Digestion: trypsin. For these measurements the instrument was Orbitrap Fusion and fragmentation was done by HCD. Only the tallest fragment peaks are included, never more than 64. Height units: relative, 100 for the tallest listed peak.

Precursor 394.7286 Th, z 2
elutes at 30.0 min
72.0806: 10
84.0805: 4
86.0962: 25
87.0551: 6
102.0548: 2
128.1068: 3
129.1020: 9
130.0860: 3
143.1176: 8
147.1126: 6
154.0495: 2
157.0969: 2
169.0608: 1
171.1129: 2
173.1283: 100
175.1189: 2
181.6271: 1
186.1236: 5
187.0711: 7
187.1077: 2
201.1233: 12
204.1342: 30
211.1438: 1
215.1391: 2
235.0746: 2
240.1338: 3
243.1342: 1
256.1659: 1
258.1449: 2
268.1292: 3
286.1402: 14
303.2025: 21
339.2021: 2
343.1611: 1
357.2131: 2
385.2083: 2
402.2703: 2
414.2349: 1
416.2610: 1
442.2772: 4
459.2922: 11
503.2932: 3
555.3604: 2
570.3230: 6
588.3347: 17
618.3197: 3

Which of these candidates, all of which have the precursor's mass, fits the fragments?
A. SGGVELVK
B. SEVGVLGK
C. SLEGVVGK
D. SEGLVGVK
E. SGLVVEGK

C, peptide SLEGVVGK.

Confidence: almost certain, 99%
Identified fragments: imm(V) = 72.0806, imm(K-NH3) = 84.0805, imm(L/I) = 86.0962, imm(E) = 102.0548, y1-H2O = 129.1020, y1-NH3 = 130.0860, y1 = 147.1126, int GV = 157.0969, int EG-H2O = 169.0608, a2 = 173.1283, y2-H2O = 186.1236, int EG = 187.0711, y2-NH3 = 187.1077, b2 = 201.1233, y2 = 204.1342, int LE-CO = 215.1391, int LE = 243.1342, int GVV = 256.1659, int EGV-H2O = 268.1292, int EGV = 286.1402, y3 = 303.2025, int EGVV = 385.2083, y4 = 402.2703, y5 = 459.2922, y6-H2O = 570.3230, y6 = 588.3347